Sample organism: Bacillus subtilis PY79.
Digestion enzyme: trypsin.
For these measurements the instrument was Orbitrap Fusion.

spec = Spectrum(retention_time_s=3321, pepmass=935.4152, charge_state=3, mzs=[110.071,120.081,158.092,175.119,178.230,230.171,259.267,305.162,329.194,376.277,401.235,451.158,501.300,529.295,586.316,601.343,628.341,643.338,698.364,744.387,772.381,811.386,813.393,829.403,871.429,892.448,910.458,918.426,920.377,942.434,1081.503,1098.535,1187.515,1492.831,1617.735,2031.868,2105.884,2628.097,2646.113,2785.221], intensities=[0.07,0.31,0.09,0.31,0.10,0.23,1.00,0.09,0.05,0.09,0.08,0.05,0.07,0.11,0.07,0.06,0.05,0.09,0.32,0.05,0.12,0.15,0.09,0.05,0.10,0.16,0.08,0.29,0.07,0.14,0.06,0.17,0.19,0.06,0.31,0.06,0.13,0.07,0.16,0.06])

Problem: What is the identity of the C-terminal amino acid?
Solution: R, that is, arginine.

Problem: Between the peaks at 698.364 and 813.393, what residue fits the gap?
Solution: The gap amounts to 115.029; the matching residue is aspartate (D) at residue mass 115.027.

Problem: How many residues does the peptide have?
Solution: 24 amino acid residues.

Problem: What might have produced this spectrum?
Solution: [TMT6plex]-GNQGGEGNEDFAGEDREDAFSAFR (99%)

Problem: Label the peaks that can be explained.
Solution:
imm. F: 120.081
y1-NH3: 158.092
y1: 175.119
whole tag: 230.171
y2-NH3: 305.162
b2: 401.235
a3: 501.300
b3: 529.295
b4: 586.316
b5: 643.338
y6: 698.364
a6: 744.387
b6: 772.381
b7-H2O: 811.386
y7: 813.393
b7: 829.403
y8: 942.434
y9-NH3: 1081.503
y9: 1098.535
b10: 1187.515
y14: 1617.735

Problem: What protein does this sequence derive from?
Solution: Uncharacterized peptidase YtmA (ytmA, O34493), residues 80 to 103.

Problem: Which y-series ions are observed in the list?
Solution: y1, y6, y7, y8, y9 and y14.

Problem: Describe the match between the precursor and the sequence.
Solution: m/z (calc) = 935.4164; error = -1.3 ppm.